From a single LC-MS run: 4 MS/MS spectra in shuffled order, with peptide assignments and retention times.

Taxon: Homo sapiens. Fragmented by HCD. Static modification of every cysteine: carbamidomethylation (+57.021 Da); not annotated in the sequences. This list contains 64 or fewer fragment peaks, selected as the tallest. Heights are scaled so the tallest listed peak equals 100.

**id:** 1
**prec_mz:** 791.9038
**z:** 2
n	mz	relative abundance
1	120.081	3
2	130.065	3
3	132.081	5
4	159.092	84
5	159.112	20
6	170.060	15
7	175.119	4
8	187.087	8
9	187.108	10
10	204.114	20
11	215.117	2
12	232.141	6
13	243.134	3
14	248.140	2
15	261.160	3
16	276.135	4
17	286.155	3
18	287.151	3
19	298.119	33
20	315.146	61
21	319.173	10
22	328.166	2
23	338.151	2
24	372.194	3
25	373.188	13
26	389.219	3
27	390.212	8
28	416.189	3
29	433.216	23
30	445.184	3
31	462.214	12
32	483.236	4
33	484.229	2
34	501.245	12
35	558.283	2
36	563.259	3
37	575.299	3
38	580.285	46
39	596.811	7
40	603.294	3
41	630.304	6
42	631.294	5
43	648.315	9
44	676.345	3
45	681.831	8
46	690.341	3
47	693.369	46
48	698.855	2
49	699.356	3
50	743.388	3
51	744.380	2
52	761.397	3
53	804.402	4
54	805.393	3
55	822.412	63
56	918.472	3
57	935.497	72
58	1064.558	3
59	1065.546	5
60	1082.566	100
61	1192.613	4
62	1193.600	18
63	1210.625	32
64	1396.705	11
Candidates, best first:
  SVWQFLELFNSGR (99%)
Annotation: 1082.566 = y9, 159.092 = immonium W, 935.497 = y8, 822.412 = y7, 315.146 = int WQ, 693.369 = y6, 580.285 = y5, 1210.625 = y10, 433.216 = y4, 159.112 = a2, 1193.600 = y10-17, 373.188 = b3, 462.214 = int WQF, 501.245 = b4, 1396.705 = y11, 187.108 = b2, 319.173 = y3, 648.315 = b5, 596.811 = y10-18^2, 630.304 = b5-18, 232.141 = y2, 631.294 = b5-17, 1065.546 = y9-17, 804.402 = y7-18, 483.236 = b4-18, 276.135 = int QF, 175.119 = y1, 1192.613 = y10-18, 416.189 = y4-17, 805.393 = y7-17, 261.160 = int FL, 287.151 = int WQ-28, 676.345 = y6-17, 243.134 = int LE, 761.397 = b6, 743.388 = b6-18, 120.081 = immonium F, 690.341 = y11-17^2, 918.472 = y8-17, 286.155 = int VW, 389.219 = int QFL, 575.299 = int WQFL, 699.356 = y11^2 isotope, 563.259 = y5-17, 1064.558 = y9-18, 744.380 = b6-17, 698.855 = y11^2, 248.140 = int QF-28, 215.117 = y2-17
Elution time: 57.8 minutes

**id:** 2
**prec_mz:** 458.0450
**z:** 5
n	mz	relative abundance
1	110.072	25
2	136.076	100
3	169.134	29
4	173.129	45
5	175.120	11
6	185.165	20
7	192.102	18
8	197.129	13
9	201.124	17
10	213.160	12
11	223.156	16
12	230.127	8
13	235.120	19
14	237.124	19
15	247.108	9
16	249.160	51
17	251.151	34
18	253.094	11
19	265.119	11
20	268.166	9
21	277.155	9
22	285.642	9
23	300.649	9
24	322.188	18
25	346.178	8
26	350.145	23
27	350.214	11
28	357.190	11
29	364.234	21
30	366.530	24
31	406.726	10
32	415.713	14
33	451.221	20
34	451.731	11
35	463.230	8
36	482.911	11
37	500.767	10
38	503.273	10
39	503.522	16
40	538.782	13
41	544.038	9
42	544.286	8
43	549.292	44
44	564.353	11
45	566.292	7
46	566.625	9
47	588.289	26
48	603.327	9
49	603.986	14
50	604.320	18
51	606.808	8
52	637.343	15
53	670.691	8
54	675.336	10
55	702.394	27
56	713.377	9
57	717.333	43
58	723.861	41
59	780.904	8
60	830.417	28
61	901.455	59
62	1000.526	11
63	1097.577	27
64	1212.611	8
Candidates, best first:
  LYTVLHIPHDPVALEEHFR (99%)
Annotation: 136.076 = immonium Y, 901.455 = y7, 249.160 = a2, 173.129 = int TV-28, 549.292 = y9^2, 717.333 = y5, 723.861 = y12^2, 251.151 = int LH, 169.134 = int PV-28, 830.417 = y6, 1097.577 = y9, 588.289 = y4, 110.072 = immonium H, 366.530 = y9^3, 350.145 = int PHD, 364.234 = int LHI, 185.165 = int VL-28, 237.124 = int YT-28, 235.120 = int PH, 604.320 = y15^3 isotope, 322.188 = y2, 201.124 = int TV, 223.156 = int LH-28, 415.713 = y6^2, 603.986 = y15^3, 197.129 = int PV, 213.160 = int VL, 265.119 = int YT, 253.094 = int HD, 175.120 = y1, 482.911 = y12^3, 1000.526 = y8, 500.767 = y8^2, 675.336 = y11^2, 268.166 = int PVA, 247.108 = int YT-18, 566.625 = y14^3 isotope, 277.155 = b2, 285.642 = y4-18^2, 606.808 = y10^2, 1212.611 = y10, 463.230 = int IPHD, 670.691 = y17^3, 230.127 = y3^2, 566.292 = y14^3
Elution time: 44.9 minutes

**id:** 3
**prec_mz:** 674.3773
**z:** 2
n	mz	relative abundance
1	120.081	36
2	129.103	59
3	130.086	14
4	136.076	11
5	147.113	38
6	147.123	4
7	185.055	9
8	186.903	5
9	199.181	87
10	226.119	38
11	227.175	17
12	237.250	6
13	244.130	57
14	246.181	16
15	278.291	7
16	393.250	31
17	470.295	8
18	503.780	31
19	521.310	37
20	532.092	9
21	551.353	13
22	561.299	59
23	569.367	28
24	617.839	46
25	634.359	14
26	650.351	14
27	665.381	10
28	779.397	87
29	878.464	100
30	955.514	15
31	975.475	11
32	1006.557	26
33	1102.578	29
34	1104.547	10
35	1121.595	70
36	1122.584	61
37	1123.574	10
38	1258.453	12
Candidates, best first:
  ILDKVEEGAFVK (99%)
Annotation: 878.464 = y8, 199.181 = a2, 779.397 = y7, 1121.595 = y10, 561.299 = y10^2, 129.103 = y1-18, 244.130 = int DK, 617.839 = y11^2, 147.113 = y1, 521.310 = y5, 120.081 = immonium F, 393.250 = y3, 503.780 = y9^2, 1102.578 = b10, 569.367 = b5, 1006.557 = y9, 227.175 = b2, 246.181 = y2, 955.514 = b9, 130.086 = y1-17, 650.351 = y6, 551.353 = b5-18, 1104.547 = y10-17, 665.381 = parent-18^2, 470.295 = b4
Elution time: 40.8 minutes

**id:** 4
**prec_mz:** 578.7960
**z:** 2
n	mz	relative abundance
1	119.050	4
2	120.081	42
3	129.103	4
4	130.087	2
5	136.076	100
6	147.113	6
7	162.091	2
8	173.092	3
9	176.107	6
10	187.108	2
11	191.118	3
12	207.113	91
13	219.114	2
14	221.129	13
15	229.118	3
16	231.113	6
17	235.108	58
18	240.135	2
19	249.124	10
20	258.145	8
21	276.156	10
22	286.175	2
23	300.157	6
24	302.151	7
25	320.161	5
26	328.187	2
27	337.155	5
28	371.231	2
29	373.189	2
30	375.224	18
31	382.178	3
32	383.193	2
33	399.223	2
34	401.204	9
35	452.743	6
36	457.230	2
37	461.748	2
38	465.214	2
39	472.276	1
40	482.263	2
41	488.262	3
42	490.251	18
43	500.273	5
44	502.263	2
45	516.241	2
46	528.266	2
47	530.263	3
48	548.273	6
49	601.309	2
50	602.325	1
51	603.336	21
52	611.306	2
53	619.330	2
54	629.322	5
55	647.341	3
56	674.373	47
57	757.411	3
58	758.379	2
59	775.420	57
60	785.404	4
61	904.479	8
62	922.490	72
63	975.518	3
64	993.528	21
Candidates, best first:
  YAFTALDVEK (99%)
Annotation: 136.076 = immonium Y, 207.113 = a2, 922.490 = y8, 235.108 = b2, 775.420 = y7, 674.373 = y6, 120.081 = immonium F, 603.336 = y5, 993.528 = y9, 375.224 = y3, 490.251 = y4, 221.129 = int FT-28, 249.124 = int FT, 276.156 = y2, 401.204 = int TALD, 904.479 = y8-18, 258.145 = y2-18, 302.151 = int AFT-18, 300.157 = int ALD, 147.113 = y1, 452.743 = y8-18^2, 231.113 = int FT-18, 320.161 = int AFT, 129.103 = y1-18, 382.178 = b3, 191.118 = int AF-28, 975.518 = y9-18, 488.262 = y9-18^2, 229.118 = int LD, 173.092 = int TA, 757.411 = y7-18, 130.087 = y1-17, 399.223 = int ALDV, 219.114 = int AF, 286.175 = int TAL, 461.748 = y8^2, 465.214 = b4-18, 328.187 = int LDV, 457.230 = int LDVE
Elution time: 40.9 minutes